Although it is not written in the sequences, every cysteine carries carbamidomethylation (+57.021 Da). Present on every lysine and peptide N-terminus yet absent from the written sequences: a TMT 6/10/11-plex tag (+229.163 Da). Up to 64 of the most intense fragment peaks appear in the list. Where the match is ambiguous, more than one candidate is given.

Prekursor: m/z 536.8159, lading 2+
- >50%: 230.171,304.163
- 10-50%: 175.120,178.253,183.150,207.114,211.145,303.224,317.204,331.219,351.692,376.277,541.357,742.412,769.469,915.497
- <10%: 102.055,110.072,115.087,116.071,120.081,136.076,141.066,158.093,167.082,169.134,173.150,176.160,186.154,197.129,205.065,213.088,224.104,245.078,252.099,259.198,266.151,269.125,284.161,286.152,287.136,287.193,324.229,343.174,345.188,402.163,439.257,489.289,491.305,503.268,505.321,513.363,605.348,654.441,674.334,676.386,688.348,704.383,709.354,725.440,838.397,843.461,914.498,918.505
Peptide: TPLIDER (firm, 98%)
Elemental formula: C44[13C]4H82N11[15N]O15; Theoretical neutral mass: 1071.6127 Da; Mass error: +4.2 ppm; Matched intensity: 59%; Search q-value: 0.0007; Protein match: TraB family protein (Dhaf_2666, B8FW80); Taxon: Desulfitobacterium hafniense; Precursor neutral mass: 1071.617 Da; Order not fixed by the main ion series: P2-L3
Fragment matches: 175.120 is y1, 304.163 is y2, 742.412 is y6, 331.219 is b1, 541.357 is b3, 654.441 is b4, 769.469 is b5, 158.093 is y1-NH3, 286.152 is y2-H2O, 287.136 is y2-NH3, 402.163 is y3-NH3, 303.224 is a1, 513.363 is a3, 183.150 is int. PL-CO, 211.145 is int. PL, 245.078 is int. DE, 324.229 is int. PLI, 439.257 is int. PLID, 102.055 is Imm-E, 230.171 is tag ion

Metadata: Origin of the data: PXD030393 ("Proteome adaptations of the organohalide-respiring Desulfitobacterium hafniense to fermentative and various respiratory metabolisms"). Sample species: Desulfitobacterium hafniense DCB-2. Enzymatic digestion was performed using trypsin. These are HCD spectra acquired on Orbitrap Fusion Lumos.